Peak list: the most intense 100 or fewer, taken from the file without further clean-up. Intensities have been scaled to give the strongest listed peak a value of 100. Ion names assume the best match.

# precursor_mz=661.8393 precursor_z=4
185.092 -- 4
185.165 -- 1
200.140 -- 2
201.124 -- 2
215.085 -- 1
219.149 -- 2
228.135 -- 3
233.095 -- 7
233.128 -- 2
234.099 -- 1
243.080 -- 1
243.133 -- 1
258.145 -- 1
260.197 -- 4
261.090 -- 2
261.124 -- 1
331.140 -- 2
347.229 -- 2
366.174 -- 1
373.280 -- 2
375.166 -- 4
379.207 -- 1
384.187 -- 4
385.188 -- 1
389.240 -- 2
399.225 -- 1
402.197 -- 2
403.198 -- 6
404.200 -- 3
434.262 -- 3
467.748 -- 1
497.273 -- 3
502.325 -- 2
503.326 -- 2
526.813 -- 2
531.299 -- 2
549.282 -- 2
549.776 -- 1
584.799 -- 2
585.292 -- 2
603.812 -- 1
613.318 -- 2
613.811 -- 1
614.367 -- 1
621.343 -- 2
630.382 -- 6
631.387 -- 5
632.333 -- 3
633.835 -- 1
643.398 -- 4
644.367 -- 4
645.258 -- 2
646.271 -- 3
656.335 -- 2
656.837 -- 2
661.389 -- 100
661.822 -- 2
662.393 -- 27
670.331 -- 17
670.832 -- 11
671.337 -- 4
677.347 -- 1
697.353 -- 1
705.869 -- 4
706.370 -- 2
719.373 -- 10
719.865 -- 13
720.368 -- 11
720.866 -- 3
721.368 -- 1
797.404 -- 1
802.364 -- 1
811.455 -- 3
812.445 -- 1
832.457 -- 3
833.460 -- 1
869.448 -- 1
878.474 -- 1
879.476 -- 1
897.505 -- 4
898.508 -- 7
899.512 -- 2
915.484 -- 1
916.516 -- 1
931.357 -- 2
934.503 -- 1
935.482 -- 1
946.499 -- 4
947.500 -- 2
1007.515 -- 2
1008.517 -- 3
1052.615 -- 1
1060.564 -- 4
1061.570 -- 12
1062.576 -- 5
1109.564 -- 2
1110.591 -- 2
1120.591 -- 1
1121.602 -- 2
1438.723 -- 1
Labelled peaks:
y3 +LEK: 389.240
y6 +SGW: 719.373
y7 +I: 832.457
y8 +N: 946.499
y9 +Y: 1109.564
y10(2+) +P: 603.812
b4: 379.207
b9(2+): 467.748
b10(2+) +Y: 549.282
b11(2+) +A: 584.799
b13(2+) +GN: 670.331
b14 +V: 1438.723
b14(2+): 719.865
y2-H2O: 258.145
int SGW: 331.140
int PYN: 375.166
b13(2+)+i: 670.832
b13(2+)+2i: 671.337
b14(2+)+i: 720.368
b14(2+)+2i: 720.866
b14(2+)+3i: 721.368
y7+i: 833.460
y8+i: 947.500
Peptide: VAAHFTLGHYAGNVPYNISGWLEK
Match probability: 0.99
Mods: none | Elemental formula: C124H178N32O33 | Precursor mass error: +1.8 ppm | Bonds covered: 11 of 23 | From protein: Myosin heavy chain, muscle (PSYICH_LOCUS1747, A0A9P0CBR1) | Residues: 573-596 | Observed mass: 2643.328 Da

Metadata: Species: Psylliodes chrysocephalus. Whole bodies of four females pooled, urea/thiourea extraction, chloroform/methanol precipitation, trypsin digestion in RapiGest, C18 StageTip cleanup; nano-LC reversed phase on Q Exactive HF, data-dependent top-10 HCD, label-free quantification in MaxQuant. Enzyme used for proteolysis: trypsin. Fragmentation = HCD.